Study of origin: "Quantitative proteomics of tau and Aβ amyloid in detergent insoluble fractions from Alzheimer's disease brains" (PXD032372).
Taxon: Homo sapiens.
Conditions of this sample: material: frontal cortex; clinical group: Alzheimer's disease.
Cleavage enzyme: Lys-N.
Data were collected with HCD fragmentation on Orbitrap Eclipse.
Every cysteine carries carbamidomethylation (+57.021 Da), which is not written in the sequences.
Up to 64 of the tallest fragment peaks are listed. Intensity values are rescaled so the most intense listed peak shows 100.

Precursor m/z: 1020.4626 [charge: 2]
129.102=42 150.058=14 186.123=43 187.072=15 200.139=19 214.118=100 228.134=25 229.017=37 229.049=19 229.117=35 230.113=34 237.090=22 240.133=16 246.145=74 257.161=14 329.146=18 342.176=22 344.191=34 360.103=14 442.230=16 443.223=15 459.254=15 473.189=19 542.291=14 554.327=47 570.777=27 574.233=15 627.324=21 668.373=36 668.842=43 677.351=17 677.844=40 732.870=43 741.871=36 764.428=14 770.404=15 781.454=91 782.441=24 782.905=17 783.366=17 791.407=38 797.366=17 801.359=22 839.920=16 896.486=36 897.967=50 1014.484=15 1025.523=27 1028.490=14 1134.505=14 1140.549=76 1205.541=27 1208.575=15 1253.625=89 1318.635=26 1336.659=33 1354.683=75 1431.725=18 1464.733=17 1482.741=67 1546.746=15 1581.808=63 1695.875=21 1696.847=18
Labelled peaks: 150.058 -> y1, 237.090 -> y2, 240.133 -> b2-H2O, 797.366 -> b8-H2O, 1134.505 -> b11, 1205.541 -> b12, 1318.635 -> b13, 1431.725 -> b14, 1546.746 -> b15
Hits:
1. KELGGESNFGDALLDAGESM 0.90
Modifications: none | Molecular formula: C85H134N22O34S | Calculated mass: 2038.9154 Da | Share of listed intensity explained: 8% | Cleavages seen: 7 of 19 | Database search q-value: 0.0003 | Observed mass: 2038.911 Da
Apparently also in the isolation window: KQSPINIDEDLTQVNVNL, 2+, precursor 1020.53. Ions: 246.145 -> y2, 257.161 -> b2, 344.191 -> b3, 459.254 -> y4, 554.327 -> b5, 668.373 -> b6, 781.454 -> b7, 896.486 -> b8, 1025.523 -> b9, 1140.549 -> b10, 1354.683 -> b12, 1482.741 -> b13, 1581.808 -> b14